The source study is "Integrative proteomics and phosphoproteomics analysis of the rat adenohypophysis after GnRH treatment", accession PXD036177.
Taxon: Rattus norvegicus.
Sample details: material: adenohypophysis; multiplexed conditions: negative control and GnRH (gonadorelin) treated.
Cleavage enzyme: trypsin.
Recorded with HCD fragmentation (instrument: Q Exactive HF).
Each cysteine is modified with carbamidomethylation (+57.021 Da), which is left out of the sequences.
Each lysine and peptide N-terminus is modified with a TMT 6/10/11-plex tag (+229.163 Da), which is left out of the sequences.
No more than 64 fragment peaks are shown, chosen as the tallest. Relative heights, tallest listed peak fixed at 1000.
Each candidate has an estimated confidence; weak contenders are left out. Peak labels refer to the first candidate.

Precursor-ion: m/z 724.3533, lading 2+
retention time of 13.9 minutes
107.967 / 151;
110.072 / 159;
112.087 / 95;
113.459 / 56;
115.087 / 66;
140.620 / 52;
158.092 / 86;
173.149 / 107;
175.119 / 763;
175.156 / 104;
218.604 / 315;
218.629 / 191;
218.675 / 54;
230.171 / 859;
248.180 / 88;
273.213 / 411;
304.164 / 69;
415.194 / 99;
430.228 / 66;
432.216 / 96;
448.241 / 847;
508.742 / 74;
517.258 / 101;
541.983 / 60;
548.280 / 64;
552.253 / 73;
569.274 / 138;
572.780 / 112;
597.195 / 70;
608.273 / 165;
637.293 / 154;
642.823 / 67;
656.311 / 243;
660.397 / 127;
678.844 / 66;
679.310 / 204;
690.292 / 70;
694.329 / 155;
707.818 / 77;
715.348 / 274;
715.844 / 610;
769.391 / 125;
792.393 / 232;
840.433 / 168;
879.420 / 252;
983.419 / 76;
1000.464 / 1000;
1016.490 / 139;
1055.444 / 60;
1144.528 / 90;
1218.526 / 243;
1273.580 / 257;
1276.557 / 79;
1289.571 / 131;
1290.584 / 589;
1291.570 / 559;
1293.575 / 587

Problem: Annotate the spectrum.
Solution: [(175.12, "y_1 +R"), (304.16, "y_2 +E"), (432.22, "y_3 +Q"), (569.27, "y_4 +H"), (656.31, "y_5 +S"), (769.39, "y_6 +L"), (840.43, "y_7 +A"), (1000.46, "y_8 +C"), (448.24, "b_1 +W(diox)"), (608.27, "b_2 +C"), (679.31, "b_3 +A"), (792.39, "b_4 +L"), (879.42, "b_5 +S"), (1016.49, "b_6 +H"), (508.74, "b_6^2+"), (1144.53, "b_7 +Q"), (572.78, "b_7^2+"), (1273.58, "b_8 +E"), (637.29, "b_8^2+"), (158.09, "y_1-17"), (415.19, "y_3-17"), (552.25, "y_4-17"), (983.42, "y_8-17"), (715.35, "prec-18^2+"), (715.84, "prec-17^2+"), (110.07, "imm(H)"), (112.09, "imm(R-17)"), (230.17, "whole tag")]

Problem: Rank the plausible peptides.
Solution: W(diox)CALSHQER, 0.90

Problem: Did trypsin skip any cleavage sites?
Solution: No missed cleavages.

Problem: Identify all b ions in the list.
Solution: b1, b2, b3, b4, b5, b6, b7 and b8.